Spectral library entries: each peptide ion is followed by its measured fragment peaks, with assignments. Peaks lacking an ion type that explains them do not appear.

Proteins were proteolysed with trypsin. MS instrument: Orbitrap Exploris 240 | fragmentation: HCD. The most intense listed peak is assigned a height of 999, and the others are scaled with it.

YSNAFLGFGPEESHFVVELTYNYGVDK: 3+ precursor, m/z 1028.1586
120.081	278	imm. F
129.102	107	y1-H2O
136.076	999	imm. Y
147.113	123	y1
158.092	87	int(NA-CO)
186.088	122	int(NA)
202.083	105	int(SN)
219.113	69	int(AF)
223.108	141	a2
251.103	149	b2
262.140	222	y2
273.120	246	int(SNA)
333.156	161	int(NAF)
347.135	130	b3-H2O
361.209	72	y3
365.146	328	b3
408.189	135	a4
418.230	300	y4
420.189	118	int(SNAF)
436.183	405	b4
555.256	161	a5
566.224	87	b5-NH3
581.294	257	y5
583.251	180	b5
679.312	84	b6-NH3
695.337	221	y6
858.402	207	y7
959.448	275	y8
1063.508	205	y18++
1072.534	228	y9
1083.513	75	y19-NH3++
1092.020	453	y19++
1165.553	213	y20++
1185.060	71	y21-H2O++
1185.557	127	b21-H2O++
1194.065	833	y21++
1201.576	242	y10
1250.609	486	y22++
1324.144	204	y23++
Conf.: 0.99

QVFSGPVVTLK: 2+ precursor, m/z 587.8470
101.071	79	a1
120.081	999	imm. F
129.102	179	y1-H2O
130.086	105	y1-NH3
147.113	268	y1
171.149	135	int(VV-CO)
199.144	127	int(VV)
200.140	807	a2
207.113	156	int(FS-CO)
210.124	259	b2-H2O
211.108	67	b2-NH3
228.135	239	b2
235.108	89	int(FS)
260.197	118	y2
328.721	70	y6++
358.176	67	b3-NH3
361.245	248	y3
460.313	145	y4
578.840	452	parent-H2O++
656.435	234	y6
697.368	97	b7-H2O
713.457	501	y7
796.434	74	b8-H2O
800.489	646	y8
947.557	849	y9
1046.621	62	y10
Conf.: 0.99

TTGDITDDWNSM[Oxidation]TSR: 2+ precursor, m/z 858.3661
175.108	335	a2
175.119	363	y1
185.092	149	b2-H2O
203.103	490	b2
242.115	100	b3-H2O
262.153	119	y2
274.104	202	int(TGD)
357.141	198	b4-H2O
363.198	95	y3
375.152	609	b4
460.241	185	a5
470.228	125	b5-H2O
488.235	203	b5
533.270	131	y5-CH4SO
597.269	380	y5
1164.489	634	y10-CH4SO
1228.492	999	y10
1341.580	217	y11
1513.631	100	y13
1514.633	115	y13 iso1
Conf.: 0.99